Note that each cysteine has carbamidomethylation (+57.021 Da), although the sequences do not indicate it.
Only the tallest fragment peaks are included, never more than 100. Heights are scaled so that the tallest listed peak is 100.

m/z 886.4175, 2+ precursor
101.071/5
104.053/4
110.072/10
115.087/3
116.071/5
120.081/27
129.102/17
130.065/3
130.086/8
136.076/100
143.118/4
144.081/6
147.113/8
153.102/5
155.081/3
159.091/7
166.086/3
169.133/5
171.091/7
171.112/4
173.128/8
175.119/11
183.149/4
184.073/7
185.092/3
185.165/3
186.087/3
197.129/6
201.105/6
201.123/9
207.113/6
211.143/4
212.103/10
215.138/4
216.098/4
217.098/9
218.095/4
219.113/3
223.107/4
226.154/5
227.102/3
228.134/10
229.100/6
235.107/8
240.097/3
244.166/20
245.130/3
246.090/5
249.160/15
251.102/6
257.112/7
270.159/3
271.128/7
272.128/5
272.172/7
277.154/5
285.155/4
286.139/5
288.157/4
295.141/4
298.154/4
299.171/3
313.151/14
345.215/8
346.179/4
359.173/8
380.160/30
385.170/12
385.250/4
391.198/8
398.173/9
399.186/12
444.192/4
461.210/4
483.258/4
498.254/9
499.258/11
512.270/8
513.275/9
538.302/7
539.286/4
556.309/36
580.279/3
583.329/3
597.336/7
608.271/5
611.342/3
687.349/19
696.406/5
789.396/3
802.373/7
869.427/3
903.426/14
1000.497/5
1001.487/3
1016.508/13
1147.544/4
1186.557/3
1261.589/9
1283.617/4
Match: FSYINMLTDMPNTPK
Confidence: 90%
Alternative assignments: none found
Formula: C79H122N18O24S2 | Calculated monoisotopic mass: 1770.8321 Da | Cleavages seen: 12 of 14 | Source protein: Small ribosomal subunit protein mS27 (mrp13, Q7RYW7)
Interpreted peaks:
104.05: imm M
120.08: imm F
129.10: y1-H2O
130.09: y1-NH3
136.08: imm Y
147.11: y1
197.13: internal LT-H2O
201.11: internal MP-CO
207.11: a2
212.10: internal PN
215.14: internal LT
216.10: internal NT
217.10: b2-H2O
218.10: internal NM-CO
223.11: internal SY-CO
226.15: y2-H2O
228.13: internal IN
229.10: internal MP
235.11: b2
244.17: y2
245.13: internal ML
246.09: internal NM
249.16: internal YI-CO
251.10: internal SY
277.15: internal YI
295.14: internal PNT-H2O
313.15: internal PNT
345.22: y3
346.18: internal MLT
359.17: internal INM
380.16: b3-H2O
391.20: internal YIN
398.17: b3
444.19: internal MPNT
461.21: internal MLTD
538.30: y5-H2O
539.29: y5-NH3
556.31: y5
608.27: b5-NH3
687.35: y6
802.37: y7
869.43: b7
903.43: y8
1016.51: y9
1147.54: y10
1261.59: y11

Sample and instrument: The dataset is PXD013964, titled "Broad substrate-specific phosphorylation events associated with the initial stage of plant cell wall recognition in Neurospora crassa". Organism(s): Neurospora crassa. Enzymatic digestion was performed using trypsin. Run on Q Exactive.